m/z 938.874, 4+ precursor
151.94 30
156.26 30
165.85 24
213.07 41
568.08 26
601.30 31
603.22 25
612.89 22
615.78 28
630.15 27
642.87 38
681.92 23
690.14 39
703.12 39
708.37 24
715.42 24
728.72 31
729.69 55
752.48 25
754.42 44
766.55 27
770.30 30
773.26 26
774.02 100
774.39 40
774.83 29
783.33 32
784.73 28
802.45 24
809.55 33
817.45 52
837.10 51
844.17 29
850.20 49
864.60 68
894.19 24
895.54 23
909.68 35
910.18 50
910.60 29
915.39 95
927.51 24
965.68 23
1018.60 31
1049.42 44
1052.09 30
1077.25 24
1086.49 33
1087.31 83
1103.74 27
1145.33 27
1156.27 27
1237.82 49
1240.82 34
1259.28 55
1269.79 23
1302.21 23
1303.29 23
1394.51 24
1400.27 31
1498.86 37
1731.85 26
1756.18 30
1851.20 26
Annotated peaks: 213.07 = b2, 630.15 = y11++, 766.55 = y14++, 774.39 = b13++, 817.45 = y22+++, 910.18 = y17++, 915.39 = y7, 1052.09 = y28+++, 1087.31 = b9, 1103.74 = y20++, 1156.27 = b10-H2O, 1259.28 = y11, 1303.29 = b11, 1731.85 = y16
Sequence: IVRDDDEDESEDEEEESAENGTDSAAPEHDDFR
Conf.: very likely
PTMs: none
Formula: C148H218N42O73
Theoretical neutral mass: 3751.4637 Da
Backbone bonds with an ion: 10 of 32
Organism: Cupriavidus necator
Neutral mass: 3751.467 Da
Order not shown by the fragments: I1-V2, R3-D5, D6-E9, S10-E11, D12-E13, A18-E19, N20-T22, D23-A26, P27-R33

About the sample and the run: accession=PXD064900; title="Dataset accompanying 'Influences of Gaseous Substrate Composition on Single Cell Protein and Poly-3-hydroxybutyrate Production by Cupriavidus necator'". The specimen is from Cupriavidus necator H16. Cupriavidus necator was grown in bioreactors on different H2:CO2 gas ratios (1:1, 3:1, 8:1) to study single cell protein and PHB production. Cell pellets were sampled on days 0, 1 and 7 for label-free proteomics to compare protein expression across gas ratios and time. Recorded for this sample: strain: H16 (ATCC 17699); material: cell pellet; medium: defined minimal medium DSM 55 modified. Proteins were subjected to digestion with trypsin. Recorded on Orbitrap Fusion Lumos. MS2 resolution: low (0.5 m/z tolerance).